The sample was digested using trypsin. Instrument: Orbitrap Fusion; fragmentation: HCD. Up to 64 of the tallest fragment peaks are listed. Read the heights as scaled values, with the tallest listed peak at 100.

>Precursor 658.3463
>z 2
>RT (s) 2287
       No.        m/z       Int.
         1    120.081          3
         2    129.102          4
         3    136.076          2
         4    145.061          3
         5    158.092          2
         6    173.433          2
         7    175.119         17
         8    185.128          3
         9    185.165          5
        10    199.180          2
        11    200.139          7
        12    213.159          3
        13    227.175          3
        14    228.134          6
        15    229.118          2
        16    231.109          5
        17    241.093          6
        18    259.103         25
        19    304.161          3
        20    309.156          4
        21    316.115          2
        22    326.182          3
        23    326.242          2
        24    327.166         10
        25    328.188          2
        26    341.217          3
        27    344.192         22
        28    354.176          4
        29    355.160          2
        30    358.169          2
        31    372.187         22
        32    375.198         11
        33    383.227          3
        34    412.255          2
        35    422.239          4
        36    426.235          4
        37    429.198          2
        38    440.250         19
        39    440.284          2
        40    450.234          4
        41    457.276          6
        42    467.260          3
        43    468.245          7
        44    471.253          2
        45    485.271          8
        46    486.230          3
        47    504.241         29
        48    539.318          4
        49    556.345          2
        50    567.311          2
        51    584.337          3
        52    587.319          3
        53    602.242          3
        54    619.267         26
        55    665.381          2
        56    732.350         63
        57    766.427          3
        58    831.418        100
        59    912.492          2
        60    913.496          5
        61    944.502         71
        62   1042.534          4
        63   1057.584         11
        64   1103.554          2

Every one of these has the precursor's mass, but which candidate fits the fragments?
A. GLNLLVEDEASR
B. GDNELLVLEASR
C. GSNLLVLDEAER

C, sequence GSNLLVLDEAER. Tally of matched b and y ions: 1 for A, 1 for B and 14 for C.

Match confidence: firm, 99%
Labelled peaks:
  175.119 y1+
  304.161 y2+
  375.198 y3+
  504.241 y4+
  619.267 y5+
  732.350 y6+
  831.418 y7+
  944.502 y8+
  1057.584 y9+
  145.061 b2+
  259.103 b3+
  372.187 b4+
  485.271 b5+
  584.337 b6+
  158.092 y1-NH3+
  358.169 y3-NH3+
  486.230 y4-H2O+
  602.242 y5-NH3+
  241.093 b3-H2O+
  354.176 b4-H2O+
  355.160 b4-NH3+
  467.260 b5-H2O+
  468.245 b5-NH3+
  567.311 b6-NH3+
  231.109 a3+
  344.192 a4+
  457.276 a5+
  556.345 a6+
  185.165 internal-LV-CO
  199.180 internal-LL-CO
  200.139 internal-NL-CO
  213.159 internal-LV
  227.175 internal-LL
  228.134 internal-NL
  229.118 internal-LD
  316.115 internal-DEA
  326.242 internal-LLV
  328.188 internal-VLD
  341.217 internal-NLL
  429.198 internal-LDEA
  440.284 internal-NLLV